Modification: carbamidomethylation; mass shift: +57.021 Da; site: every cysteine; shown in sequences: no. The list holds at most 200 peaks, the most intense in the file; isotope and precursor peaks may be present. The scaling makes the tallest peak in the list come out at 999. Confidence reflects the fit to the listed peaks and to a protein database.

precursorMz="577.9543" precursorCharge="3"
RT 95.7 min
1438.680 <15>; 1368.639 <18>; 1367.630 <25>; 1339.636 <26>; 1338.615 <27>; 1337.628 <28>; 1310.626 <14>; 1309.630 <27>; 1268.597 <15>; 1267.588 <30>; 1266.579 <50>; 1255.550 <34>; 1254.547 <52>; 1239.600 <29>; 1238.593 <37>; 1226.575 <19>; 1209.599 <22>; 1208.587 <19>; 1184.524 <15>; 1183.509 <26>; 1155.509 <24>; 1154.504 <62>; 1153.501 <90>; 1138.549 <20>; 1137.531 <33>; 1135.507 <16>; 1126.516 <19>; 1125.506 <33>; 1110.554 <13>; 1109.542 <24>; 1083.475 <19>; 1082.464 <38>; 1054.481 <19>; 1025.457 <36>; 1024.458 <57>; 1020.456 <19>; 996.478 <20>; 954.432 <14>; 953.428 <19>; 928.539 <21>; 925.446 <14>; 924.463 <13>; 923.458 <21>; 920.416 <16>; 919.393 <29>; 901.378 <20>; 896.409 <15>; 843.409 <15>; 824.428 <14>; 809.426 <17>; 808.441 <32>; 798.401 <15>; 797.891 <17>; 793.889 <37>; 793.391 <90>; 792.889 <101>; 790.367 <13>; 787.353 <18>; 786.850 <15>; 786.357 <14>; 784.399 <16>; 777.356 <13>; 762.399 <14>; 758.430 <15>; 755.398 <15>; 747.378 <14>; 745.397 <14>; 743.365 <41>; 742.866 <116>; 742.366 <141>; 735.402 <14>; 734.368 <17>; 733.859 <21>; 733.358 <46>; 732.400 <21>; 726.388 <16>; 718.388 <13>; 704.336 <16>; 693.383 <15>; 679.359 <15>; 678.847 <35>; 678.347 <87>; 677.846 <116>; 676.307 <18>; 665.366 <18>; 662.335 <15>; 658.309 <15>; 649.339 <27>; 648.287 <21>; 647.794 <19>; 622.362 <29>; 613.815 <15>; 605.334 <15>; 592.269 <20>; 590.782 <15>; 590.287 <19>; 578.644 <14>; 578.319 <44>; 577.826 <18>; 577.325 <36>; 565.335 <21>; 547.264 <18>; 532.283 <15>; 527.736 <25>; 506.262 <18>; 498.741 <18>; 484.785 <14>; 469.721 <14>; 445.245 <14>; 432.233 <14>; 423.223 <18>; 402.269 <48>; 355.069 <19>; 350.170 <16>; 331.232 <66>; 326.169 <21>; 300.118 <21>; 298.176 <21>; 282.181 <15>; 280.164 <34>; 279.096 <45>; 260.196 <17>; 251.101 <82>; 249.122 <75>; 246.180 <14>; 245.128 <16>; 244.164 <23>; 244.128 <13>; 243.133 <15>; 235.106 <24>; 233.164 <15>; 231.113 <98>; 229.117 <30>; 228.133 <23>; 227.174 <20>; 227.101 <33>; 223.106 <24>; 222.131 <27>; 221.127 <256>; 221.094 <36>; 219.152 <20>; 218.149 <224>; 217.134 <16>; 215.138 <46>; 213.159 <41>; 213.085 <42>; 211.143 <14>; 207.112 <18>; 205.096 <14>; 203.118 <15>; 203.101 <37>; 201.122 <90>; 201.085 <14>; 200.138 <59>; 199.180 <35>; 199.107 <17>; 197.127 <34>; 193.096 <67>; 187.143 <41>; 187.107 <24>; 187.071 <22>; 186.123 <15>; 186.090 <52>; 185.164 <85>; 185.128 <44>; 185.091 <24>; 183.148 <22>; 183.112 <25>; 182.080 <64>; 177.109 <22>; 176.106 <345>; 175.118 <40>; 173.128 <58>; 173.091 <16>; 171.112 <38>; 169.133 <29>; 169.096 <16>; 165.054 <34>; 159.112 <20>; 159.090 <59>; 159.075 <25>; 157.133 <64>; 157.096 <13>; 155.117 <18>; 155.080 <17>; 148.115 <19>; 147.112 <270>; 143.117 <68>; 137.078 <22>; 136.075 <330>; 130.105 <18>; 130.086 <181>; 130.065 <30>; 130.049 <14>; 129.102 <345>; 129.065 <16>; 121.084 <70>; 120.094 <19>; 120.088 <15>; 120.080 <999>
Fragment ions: y1 = 147.112 | y2 = 218.149 | y3 = 331.232 | y4 = 402.269 | y5 = 565.335 | y8 = 923.458 | y10++ = 613.815 | y11++ = 649.339 | y12++ = 677.846 | y13++ = 742.366 | y14++ = 792.889 | b2 = 249.122 | y1-H2O = 129.102 | y1-NH3 = 130.086 | y2-H2O = 200.138 | y2-NH3 = 201.122 | y10-NH3 = 1209.599 | y13-H2O++ = 733.358 | b2-H2O = 231.113 | a2 = 221.127 | a3 = 350.170 | int GA = 129.065 | int AL-CO = 157.133 | int EG-CO = 159.075 | int AL = 185.128 | int EG = 187.071 | int YA-CO = 207.112 | int YA = 235.106 | int GAFR = 432.233 | imm. F = 120.080 | imm. Y = 136.075 | imm. W = 159.090 | imm. F isotope = 121.084 | imm. Y isotope = 137.078 | y1 isotope = 148.115 | y2 isotope = 219.152 | a2 isotope = 222.131 | y12++ isotope = 678.347 | y12++ 2nd isotope = 678.847 | y13-H2O++ isotope = 733.859 | y13++ isotope = 742.866 | y13++ 2nd isotope = 743.365 | y14++ isotope = 793.391 | y14++ 2nd isotope = 793.889 | y8 isotope = 924.463
Assignment: FTEGAFRDWGYALAK
Match probability: 99%
PTMs: none
Elemental formula: C82H114N20O22
Calculated mass: 1730.8417 Da
Matched intensity: 52%
Residues the ladder does not order: F6-R7, D8-G10

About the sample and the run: Proteolysis was carried out with trypsin. Mass spectrometer Q Exactive Plus, fragmentation HCD.